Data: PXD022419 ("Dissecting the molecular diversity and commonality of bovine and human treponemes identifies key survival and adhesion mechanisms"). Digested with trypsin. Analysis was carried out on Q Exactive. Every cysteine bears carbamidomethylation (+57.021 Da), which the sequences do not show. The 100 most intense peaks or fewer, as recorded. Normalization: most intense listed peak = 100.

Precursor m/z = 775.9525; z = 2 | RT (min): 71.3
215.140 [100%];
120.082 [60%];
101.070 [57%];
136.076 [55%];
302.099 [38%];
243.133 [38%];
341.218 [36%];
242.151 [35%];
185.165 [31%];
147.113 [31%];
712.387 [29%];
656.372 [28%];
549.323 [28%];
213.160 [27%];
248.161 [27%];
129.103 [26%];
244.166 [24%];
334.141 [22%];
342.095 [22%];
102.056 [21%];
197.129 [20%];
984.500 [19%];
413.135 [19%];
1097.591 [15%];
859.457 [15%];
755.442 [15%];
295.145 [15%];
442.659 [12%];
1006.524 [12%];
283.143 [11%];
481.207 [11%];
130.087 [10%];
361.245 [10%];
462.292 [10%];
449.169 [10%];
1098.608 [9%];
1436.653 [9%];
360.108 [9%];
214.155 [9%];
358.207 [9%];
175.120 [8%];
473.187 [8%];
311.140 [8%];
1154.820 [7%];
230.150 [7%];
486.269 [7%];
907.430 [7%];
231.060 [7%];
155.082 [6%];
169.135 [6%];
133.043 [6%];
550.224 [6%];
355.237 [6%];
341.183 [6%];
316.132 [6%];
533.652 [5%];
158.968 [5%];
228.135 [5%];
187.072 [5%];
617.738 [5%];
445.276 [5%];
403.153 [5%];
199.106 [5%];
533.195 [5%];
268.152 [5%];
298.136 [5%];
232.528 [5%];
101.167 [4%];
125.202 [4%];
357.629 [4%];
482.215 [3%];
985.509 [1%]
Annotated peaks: imm Q (101.07), y1-18 (129.10), y1-17 (130.09), y1 (147.11), a2 (185.17), b2 (213.16), y2 (244.17), y3-17 (341.18), b3 (341.22), int LQL (355.24), y3 (358.21), y4 (486.27), y6 (656.37), y7 (755.44), y9 (984.50), y9 13C (985.51), y10 (1097.59)
Rank 1: VLQLLNDVGIQNPK [99%]
Chemical formula: C69H119N19O21
Precursor mass error: +4.9 ppm
Intensity explained: 30%
Backbone bonds with an ion: 10 of 13
Protein: Oligopeptide/dipeptide ABC transporter, ATP-binding protein domain (HMPREF9195_01697, A0AA87TFU5)
Order taken from the database: V1-L2, N6-D7, G9-I10
Probably mixed in: IEDDAFFYSTLTK (2+), giving b2 (243.13), y2 (248.16), y3 (361.25), y4 (462.29), b4 (473.19), y5 (549.32), y6 (712.39), y7 (859.46), y8 (1006.52), y12 (1436.65)